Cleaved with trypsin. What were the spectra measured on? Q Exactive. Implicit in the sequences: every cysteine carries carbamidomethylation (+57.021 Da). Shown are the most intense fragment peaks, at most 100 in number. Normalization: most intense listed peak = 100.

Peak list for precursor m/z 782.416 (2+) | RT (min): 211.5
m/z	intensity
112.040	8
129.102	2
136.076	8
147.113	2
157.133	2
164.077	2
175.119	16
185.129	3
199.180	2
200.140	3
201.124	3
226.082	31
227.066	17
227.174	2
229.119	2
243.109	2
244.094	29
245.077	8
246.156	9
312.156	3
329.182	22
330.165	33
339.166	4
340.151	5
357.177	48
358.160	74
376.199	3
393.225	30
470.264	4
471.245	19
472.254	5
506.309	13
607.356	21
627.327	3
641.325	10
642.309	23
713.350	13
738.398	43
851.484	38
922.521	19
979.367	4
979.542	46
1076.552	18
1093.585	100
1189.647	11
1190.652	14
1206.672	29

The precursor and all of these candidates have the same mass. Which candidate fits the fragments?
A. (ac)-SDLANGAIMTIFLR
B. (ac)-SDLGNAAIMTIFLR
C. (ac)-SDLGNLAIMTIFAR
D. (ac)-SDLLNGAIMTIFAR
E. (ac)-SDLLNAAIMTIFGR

The answer is D, (ac)-SDLLNGAIMTIFAR. Match counts for b and y ions: 4 for A, 4 for B, 13 for C, 16 for D and 7 for E.

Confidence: 0.99
Ion assignments: y10 (1093.585) | b3 (358.160) | y9 (979.542) | y6 (738.398) | y7 (851.484) | a3 (330.165) | y3 (393.225) | y11 (1206.672) | b6 (642.309) | y5 (607.356) | y8 (922.521) | b4 (471.245) | y10-NH3 (1076.552) | b2-H2O (227.066) | y1 (175.119) | y11-NH3 iso1 (1190.652) | b7 (713.350) | y4 (506.309) | y11-NH3 (1189.647) | y2 (246.156) | b2 (245.077) | b3-H2O (340.151) | int. AI (185.129) | int. DL-CO (201.124) | y3-NH3 (376.199) | int. NGA (243.109) | int. DL (229.119) | int. LL (227.174) | int. LL-CO (199.180) | int. AI-CO (157.133)